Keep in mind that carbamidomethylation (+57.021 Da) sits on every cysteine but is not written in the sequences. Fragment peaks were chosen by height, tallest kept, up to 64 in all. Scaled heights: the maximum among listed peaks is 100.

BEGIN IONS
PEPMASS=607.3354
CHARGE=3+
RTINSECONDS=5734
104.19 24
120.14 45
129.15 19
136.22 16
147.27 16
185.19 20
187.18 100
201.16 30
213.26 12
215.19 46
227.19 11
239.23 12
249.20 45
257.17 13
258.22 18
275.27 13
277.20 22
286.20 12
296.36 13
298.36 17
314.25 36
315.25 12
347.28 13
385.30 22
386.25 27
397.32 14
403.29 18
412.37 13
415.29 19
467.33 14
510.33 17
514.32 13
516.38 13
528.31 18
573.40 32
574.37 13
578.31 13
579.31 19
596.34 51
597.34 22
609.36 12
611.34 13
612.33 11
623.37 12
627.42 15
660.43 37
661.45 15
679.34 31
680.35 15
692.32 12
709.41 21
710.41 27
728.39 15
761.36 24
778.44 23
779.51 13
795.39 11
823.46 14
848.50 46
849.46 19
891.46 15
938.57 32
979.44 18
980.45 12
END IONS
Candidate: TLAELVTLMSTSGIQQK
P(correct): 0.99
Modifications: none | Chemical formula: C78H138N20O27S | Theoretical neutral mass: 1818.9761 Da | Precursor mass error: +4.5 ppm | Bonds covered: 15 of 16 | Order not shown by the fragments: T1-L2
Peak identities: {"104.19": "Imm-M", "129.15": "y1-H2O", "147.27": "y1", "187.18": "a2", "215.19": "b2", "257.17": "y2-H2O", "258.22": "a3 or y2-NH3", "275.27": "y2", "286.20": "b3", "314.25": "b6^2+", "385.30": "y3-H2O", "386.25": "y3-NH3", "403.29": "y3", "412.37": "b8-H2O^2+", "415.29": "b4", "510.33": "b5-H2O", "516.38": "y4", "528.31": "b5", "573.40": "y5", "574.37": "y5 isotope", "609.36": "b6-H2O", "627.42": "b6", "660.43": "y6", "661.45": "y6 isotope", "709.41": "b14^2+", "710.41": "b7-H2O", "728.39": "b7", "761.36": "y7", "848.50": "y8", "849.46": "y8 isotope", "979.44": "y9", "980.45": "y9 isotope"}

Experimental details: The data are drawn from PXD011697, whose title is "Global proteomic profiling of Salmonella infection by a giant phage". The sample under study is from Salmonella phage SPN3US. Experimental condition: material: cells; medium: M9CA medium with glucose. Proteins were cut into peptides with trypsin. Which instrument? Orbitrap Fusion Lumos. Low-resolution MS/MS; allow 0.5 m/z on fragment masses.